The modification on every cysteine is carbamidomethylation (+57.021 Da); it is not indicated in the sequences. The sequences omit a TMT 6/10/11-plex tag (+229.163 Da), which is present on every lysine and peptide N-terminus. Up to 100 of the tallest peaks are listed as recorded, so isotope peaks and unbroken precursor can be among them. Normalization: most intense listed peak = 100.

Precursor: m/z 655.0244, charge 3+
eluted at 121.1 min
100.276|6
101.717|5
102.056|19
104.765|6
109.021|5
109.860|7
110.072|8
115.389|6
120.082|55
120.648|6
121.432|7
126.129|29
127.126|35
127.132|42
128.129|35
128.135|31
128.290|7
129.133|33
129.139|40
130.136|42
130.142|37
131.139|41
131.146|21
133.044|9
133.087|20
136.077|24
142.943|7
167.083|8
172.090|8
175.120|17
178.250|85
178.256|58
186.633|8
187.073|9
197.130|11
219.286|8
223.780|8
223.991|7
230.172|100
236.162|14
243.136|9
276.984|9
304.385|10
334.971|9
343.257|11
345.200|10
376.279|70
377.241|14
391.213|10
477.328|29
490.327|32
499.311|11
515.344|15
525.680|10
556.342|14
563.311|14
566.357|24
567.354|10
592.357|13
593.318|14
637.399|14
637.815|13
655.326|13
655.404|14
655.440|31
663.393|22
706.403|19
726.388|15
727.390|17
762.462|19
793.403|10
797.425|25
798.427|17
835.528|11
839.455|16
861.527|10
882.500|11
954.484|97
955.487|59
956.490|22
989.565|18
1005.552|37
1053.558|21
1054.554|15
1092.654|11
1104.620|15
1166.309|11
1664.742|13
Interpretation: FLFSDDVIACW[+3.9949]K (confidence 90%)
Mods: oxidation to kynurenine on W11; Monoisotopic mass: 1962.0327 Da; Cleavages seen: 10 of 11; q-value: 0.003; Taxon: Desulfitobacterium hafniense; Observed mass: 1962.051 Da
Fragment matches:
120.082 imm(F)
126.129 reporter ion
127.126 reporter ion
127.132 reporter ion
128.129 reporter ion
128.135 reporter ion
129.133 reporter ion
129.139 reporter ion
130.136 reporter ion
130.142 reporter ion
131.139 reporter ion
131.146 reporter ion
133.044 imm(C(cam))
230.172 whole tag
376.279 y1
377.241 b1
490.327 b2
566.357 y2
637.399 b3
726.388 y3
797.425 y4
798.427 y4+i
839.455 b5
954.484 b6
955.487 b6+i
956.490 b6+2i
1053.558 b7
1054.554 b7+i

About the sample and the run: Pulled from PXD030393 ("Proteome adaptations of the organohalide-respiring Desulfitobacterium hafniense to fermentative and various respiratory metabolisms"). Taxonomy: Desulfitobacterium hafniense DCB-2. Recorded for this sample: strain: DCB-2; material: cells; extract: OFF-Gel peptide fraction; fraction: 01. Proteins were digested with trypsin. Spectra were recorded on Orbitrap Fusion Lumos using HCD fragmentation.